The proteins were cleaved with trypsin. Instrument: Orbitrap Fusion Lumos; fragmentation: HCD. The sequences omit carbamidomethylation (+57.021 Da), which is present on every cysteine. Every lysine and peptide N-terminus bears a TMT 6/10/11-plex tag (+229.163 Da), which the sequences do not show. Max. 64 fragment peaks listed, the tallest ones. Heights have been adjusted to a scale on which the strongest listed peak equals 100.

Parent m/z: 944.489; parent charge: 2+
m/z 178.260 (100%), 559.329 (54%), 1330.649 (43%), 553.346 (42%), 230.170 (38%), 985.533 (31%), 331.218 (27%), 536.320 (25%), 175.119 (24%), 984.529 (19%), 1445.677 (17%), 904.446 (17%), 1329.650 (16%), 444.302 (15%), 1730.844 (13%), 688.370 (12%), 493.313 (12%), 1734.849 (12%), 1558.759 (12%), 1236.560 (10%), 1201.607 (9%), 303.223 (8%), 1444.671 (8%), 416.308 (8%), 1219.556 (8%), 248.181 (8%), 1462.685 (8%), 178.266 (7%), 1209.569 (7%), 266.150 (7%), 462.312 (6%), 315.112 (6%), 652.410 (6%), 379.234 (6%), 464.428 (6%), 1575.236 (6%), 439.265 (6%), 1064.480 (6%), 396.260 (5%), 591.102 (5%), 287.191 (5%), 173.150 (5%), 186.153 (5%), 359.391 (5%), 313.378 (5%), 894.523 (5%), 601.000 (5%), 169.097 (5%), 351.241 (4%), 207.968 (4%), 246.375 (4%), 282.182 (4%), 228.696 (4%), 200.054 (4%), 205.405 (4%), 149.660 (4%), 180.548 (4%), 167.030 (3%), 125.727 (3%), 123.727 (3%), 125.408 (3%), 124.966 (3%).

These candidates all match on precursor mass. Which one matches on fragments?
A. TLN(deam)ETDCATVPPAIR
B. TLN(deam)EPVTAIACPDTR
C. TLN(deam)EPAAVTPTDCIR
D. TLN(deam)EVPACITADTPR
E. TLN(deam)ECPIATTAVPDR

Answer: A
Counting the matched b and y ions gives 13 for A, 8 for B, 7 for C, 7 for D and 7 for E.

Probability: 0.99
Fragment assignments:
169.10 PA internal
175.12 y1
230.17 tag ion
266.15 PPA internal
282.18 PAI internal
303.22 a1
331.22 b1
379.23 PPAI internal
416.31 a2
439.27 y4-NH3
444.30 b2
536.32 y5-NH3
553.35 y5
559.33 b3
652.41 y6
688.37 b4
904.45 b6
984.53 y9
1064.48 b7
1236.56 b9
1329.65 y12
1444.67 y13